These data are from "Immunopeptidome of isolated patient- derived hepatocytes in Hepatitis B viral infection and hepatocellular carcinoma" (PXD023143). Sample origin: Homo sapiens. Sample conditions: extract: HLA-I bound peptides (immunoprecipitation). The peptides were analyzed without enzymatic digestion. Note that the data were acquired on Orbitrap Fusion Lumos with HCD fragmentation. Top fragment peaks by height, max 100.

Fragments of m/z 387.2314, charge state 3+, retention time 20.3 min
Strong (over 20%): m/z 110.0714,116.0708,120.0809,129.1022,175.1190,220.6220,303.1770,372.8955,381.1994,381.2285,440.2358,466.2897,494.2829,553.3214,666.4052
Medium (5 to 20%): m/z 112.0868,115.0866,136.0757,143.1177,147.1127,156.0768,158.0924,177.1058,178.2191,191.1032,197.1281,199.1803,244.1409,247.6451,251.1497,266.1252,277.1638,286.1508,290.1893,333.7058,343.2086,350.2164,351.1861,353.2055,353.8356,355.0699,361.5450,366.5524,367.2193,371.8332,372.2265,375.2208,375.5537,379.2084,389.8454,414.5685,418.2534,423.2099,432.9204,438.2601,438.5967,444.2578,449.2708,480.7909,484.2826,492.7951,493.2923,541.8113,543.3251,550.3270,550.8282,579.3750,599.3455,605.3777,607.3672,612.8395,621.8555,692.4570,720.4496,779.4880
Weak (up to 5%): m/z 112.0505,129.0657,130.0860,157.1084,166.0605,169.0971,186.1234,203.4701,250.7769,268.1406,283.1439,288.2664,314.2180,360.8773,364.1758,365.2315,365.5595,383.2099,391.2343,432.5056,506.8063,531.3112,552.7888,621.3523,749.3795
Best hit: RSHLIIHQR 50% or RSHLLIHQR 50%
Measured neutral mass: 1158.672 Da
Peak annotations, assuming the first: 110.0714 Imm-H, 112.0868 Imm-R-NH3, 157.1084 y1-H2O, 158.0924 y1-NH3, 175.1190 y1, 191.1032 b3++, 220.6220 y3++, 244.1409 b2, 247.6451 b4++, 251.1497 int. HL, 266.1252 int. HQ, 277.1638 y4++, 286.1508 y2-NH3, 303.1770 y2, 333.7058 y5++, 353.2055 a3, 364.1758 b3-NH3, 379.2084 int. IHQ, 381.1994 b3, 381.2285 p-H2O+++, 423.2099 y3-NH3, 440.2358 y3, 466.2897 a4, 484.2826 b8-H2O++, 493.2923 b8++, 494.2829 b4, 553.3214 y4, 579.3750 a5, 607.3672 b5, 666.4052 y5, 692.4570 a6, 720.4496 b6, 779.4880 y6